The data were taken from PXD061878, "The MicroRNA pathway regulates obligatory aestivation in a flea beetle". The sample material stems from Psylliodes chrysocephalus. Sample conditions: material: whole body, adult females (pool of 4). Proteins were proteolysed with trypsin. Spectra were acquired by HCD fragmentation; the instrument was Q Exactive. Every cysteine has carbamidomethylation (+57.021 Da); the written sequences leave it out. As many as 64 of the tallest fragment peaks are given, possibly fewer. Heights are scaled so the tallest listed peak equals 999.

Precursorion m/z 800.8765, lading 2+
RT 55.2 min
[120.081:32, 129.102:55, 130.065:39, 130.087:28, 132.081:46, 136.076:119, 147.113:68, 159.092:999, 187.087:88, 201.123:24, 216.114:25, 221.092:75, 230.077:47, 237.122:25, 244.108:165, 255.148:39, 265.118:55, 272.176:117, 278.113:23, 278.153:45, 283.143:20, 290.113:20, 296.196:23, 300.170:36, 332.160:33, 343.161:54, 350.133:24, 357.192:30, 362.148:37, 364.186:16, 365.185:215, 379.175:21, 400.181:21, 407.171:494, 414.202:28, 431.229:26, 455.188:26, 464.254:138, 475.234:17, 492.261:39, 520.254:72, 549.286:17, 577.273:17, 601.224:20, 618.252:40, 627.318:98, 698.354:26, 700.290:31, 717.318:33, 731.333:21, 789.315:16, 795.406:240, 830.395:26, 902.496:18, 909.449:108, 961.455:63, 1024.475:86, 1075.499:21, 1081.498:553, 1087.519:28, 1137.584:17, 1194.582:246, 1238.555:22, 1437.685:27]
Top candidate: YGWLGDNPAYVSMK
Match confidence: secure, 99%
Other possibilities: none
Molecular formula: C74H105N17O21S | Calculated monoisotopic mass: 1599.7392 Da | Error: -0.4 ppm | Explained intensity: 81% | Backbone bonds with an ion: 13 of 13 | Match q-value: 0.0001 | Source protein: 1,4-alpha-glucan branching enzyme (PSYICH_LOCUS12677, A0A9P0GJT3) | Protein positions: 588-601 | Species: Psylliodes chrysocephalus | Observed mass: 1599.738 Da | Residues whose order the peaks leave open: none
Peak identities:
159.092 W immonium
1081.498 y10
407.171 b3
1194.582 y11
795.406 y7
365.185 y3
244.108 internal-GW
464.254 y4
136.076 Y immonium
272.176 internal-WL-28
909.449 y8
627.318 y5
1024.475 y9
221.092 b2
520.254 b4
147.113 y1
129.102 y1-18
230.077 internal-DN
278.153 y2
492.261 a4
300.170 internal-WL
332.160 internal-PAY
357.192 internal-GWL
130.087 y1-17
1437.685 y13
698.354 y6
431.229 internal-PAYV
216.114 internal-GW-28
379.175 a3
400.181 internal-LGDN
577.273 b5
789.315 b7-17